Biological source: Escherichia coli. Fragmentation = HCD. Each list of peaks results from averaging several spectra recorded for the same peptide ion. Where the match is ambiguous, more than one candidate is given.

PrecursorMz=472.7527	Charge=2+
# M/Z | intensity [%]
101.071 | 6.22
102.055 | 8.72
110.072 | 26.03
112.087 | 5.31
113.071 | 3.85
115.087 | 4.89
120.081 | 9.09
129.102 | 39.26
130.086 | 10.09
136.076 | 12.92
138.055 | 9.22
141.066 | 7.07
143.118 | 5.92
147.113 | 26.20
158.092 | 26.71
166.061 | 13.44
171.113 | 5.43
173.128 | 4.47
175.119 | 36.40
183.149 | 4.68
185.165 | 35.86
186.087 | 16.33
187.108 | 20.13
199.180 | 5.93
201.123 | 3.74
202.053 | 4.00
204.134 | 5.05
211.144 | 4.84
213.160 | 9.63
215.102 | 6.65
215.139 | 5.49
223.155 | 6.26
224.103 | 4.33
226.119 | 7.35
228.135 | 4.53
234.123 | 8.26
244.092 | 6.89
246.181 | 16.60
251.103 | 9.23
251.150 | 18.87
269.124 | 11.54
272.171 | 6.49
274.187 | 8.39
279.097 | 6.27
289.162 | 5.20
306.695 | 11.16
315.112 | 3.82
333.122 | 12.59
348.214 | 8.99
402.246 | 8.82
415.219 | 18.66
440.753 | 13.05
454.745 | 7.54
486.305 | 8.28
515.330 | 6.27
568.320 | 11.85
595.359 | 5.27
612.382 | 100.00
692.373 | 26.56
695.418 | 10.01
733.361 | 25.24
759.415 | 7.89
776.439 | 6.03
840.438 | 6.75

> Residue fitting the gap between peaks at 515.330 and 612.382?
The observed gap, 97.052, agrees with the residue mass of proline (P), 97.053.

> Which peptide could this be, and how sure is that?
NAM(ox)PLLNR (99%)

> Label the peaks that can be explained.
112.087 is imm(R-NH3), 158.092 is a2+, 175.119 is y1+, 186.087 is b2+, 269.124 is b3-CH4SO+, 289.162 is y2+, 306.695 is y5++, 315.112 is b3-H2O+, 333.122 is b3+, 402.246 is y3+, 440.753 is p-CH4SO++, 515.330 is y4+, 595.359 is y5-NH3+, 612.382 is y5+, 695.418 is y6-CH4SO+, 759.415 is y6+

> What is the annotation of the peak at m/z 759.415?
m/z 759.415 is labelled y6+, which refers to the last 6 residues (MPLLNR), charge 1+.

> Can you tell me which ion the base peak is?
m/z 612.382 is due to y5+, that is, the last 5 residues (PLLNR), charge 1+.

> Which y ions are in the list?
y1, y2, y3, y4, y5 and y6.